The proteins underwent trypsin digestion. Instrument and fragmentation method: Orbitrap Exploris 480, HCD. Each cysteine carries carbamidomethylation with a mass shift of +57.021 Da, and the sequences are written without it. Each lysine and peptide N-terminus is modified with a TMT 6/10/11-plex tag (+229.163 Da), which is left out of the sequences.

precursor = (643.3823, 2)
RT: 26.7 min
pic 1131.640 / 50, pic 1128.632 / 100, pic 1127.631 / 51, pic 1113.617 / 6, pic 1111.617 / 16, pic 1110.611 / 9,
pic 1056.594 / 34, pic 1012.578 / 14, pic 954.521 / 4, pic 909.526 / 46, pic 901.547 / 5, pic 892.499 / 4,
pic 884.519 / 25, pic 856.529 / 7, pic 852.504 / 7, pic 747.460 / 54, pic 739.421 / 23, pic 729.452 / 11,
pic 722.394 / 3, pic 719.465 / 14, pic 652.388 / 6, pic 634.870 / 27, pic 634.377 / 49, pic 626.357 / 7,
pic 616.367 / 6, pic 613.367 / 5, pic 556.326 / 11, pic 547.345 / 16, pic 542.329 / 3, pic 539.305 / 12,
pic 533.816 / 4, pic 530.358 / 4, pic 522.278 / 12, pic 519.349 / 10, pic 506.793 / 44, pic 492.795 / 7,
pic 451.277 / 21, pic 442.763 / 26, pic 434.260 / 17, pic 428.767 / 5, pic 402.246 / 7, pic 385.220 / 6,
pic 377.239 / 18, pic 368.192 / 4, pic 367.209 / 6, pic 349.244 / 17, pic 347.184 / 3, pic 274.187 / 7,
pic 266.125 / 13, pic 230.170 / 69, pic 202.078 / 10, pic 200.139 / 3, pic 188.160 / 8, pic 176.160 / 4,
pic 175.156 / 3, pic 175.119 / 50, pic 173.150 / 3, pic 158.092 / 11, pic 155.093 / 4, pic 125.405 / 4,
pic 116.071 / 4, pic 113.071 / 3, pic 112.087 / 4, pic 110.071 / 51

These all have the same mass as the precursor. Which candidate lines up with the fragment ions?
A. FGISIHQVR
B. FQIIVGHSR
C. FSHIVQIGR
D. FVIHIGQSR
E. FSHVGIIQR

Pick A, FGISIHQVR. Matched b and y ions stand at 18 for A, 4 for B, 4 for C, 4 for D and 4 for E.

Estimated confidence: firm
Interpreted peaks: 110.071 -> imm H; 112.087 -> imm R-NH3; 158.092 -> y1-NH3+; 175.119 -> y1+; 230.170 -> intact tag; 266.125 -> internal HQ; 274.187 -> y2+; 349.244 -> a1+; 377.239 -> b1+; 385.220 -> y3-NH3+; 402.246 -> y3+; 434.260 -> b2+; 442.763 -> b6++; 506.793 -> b7++; 519.349 -> a3+; 522.278 -> y4-NH3+; 539.305 -> y4+; 547.345 -> b3+; 556.326 -> b8++; 616.367 -> b4-H2O+; 634.377 -> b4+; 634.870 -> precursor-NH3++; 652.388 -> y5+; 719.465 -> a5+; 722.394 -> y6-NH3+; 729.452 -> b5-H2O+; 739.421 -> y6+; 747.460 -> b5+; 852.504 -> y7+; 856.529 -> a6+; 884.519 -> b6+; 892.499 -> y8-NH3+; 909.526 -> y8+; 1012.578 -> b7+